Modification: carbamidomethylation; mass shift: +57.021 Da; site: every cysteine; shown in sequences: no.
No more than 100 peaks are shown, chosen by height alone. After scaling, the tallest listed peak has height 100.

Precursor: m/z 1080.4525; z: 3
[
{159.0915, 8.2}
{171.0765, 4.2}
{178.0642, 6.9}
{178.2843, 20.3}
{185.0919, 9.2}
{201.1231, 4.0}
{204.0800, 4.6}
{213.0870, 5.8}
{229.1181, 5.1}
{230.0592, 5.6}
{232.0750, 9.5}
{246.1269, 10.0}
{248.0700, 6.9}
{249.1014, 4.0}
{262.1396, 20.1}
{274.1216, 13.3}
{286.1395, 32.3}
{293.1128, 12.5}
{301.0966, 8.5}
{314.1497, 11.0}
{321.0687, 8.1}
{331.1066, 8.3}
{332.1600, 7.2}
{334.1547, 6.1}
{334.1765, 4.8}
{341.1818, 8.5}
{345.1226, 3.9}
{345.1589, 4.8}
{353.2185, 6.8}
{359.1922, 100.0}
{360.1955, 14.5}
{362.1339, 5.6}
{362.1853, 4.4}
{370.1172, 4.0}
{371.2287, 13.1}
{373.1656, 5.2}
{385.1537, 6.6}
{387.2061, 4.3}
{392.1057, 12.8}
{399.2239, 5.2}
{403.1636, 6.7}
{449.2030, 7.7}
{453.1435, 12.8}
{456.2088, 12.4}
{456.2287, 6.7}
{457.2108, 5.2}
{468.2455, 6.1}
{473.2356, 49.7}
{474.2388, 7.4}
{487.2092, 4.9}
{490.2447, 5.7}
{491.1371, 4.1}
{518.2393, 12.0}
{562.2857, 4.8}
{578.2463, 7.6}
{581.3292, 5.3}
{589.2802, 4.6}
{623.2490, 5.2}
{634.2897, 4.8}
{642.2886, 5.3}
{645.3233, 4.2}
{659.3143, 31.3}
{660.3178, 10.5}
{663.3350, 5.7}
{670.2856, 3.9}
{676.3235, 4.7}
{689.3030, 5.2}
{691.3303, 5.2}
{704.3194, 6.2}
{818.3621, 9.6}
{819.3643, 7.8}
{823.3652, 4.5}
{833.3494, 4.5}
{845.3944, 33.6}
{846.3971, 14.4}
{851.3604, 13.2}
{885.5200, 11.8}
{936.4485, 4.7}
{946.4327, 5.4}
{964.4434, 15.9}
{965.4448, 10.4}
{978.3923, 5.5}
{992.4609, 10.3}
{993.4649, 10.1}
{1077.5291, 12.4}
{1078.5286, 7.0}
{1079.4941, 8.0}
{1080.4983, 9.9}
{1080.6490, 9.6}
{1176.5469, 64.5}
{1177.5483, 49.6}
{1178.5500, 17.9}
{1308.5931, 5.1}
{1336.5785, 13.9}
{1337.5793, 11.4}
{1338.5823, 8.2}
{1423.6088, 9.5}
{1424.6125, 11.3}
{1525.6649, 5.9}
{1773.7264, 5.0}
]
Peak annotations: 262.1396 y2, 359.1922 y3, 473.2356 y4, 659.3143 y5, 845.3944 y6, 992.4609 y7, 1176.5469 y9, 1336.5785 y10, 1423.6088 y11, 229.1181 b2, 286.1395 b3, 399.2239 b4, 562.2857 b5, 691.3303 b6, 851.3604 b7, 964.4434 b8, 1077.5291 b9, 1308.5931 b11, 341.1818 y3-H2O, 456.2088 y4-NH3, 642.2886 y5-NH3, 833.3494 b7-H2O, 946.4327 b8-H2O, 201.1231 a2, 371.2287 a4, 663.3350 a6, 823.3652 a7, 936.4485 a8, 185.0919 internal PS, 204.0800 internal CA-CO, 213.0870 internal PD, 230.0592 internal CS-H2O, 232.0750 internal CA, 246.1269 internal CI-CO, 248.0700 internal CS, 274.1216 internal CI, 293.1128 internal YE, 314.1497 internal PSF-H2O, 321.0687 internal CC, 332.1600 internal PSF, 334.1547 internal FW, 334.1765 internal GLY, 345.1226 internal SCP, 345.1589 internal LCA, 373.1656 internal WW, 385.1537 internal ECI-H2O, 387.2061 internal CIL, 392.1057 internal CAC, 403.1636 internal ECI, 449.2030 internal DGLY, 453.1435 internal YEC, 487.2092 internal WWN, 518.2393 internal PSFW, 704.3194 internal PSFWW, 818.3621 internal PSFWWN, 159.0915 imm. W, 360.1955 y3 isotope, 457.2108 y4-NH3 isotope, 474.2388 y4 isotope, 660.3178 y5 isotope, 819.3643 internal PSFWWN isotope, 846.3971 y6 isotope, 965.4448 b8 isotope, 993.4649 y7 isotope, 1078.5286 b9 isotope, 1177.5483 y9 isotope, 1178.5500 y9 2nd isotope, 1337.5793 y10 isotope, 1338.5823 y10 2nd isotope, 1424.6125 y11 isotope
Peptide matches: {"LDGLYECILCACCSTSCPSFWWNPDK": 0.99}
Monoisotopic mass: 3238.3327 Da
Bond coverage: 18 of 25
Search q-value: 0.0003
Source protein: Succinate dehydrogenase iron-sulfur subunit (sdhB, P07014)
Observed mass: 3238.336 Da
Order taken from the database: L1-D2, C10-A11, C12-T15, P18-S19, D25-K26

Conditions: The biological material was derived from Escherichia coli. For digestion, trypsin was used. Data were collected on Orbitrap Fusion Lumos.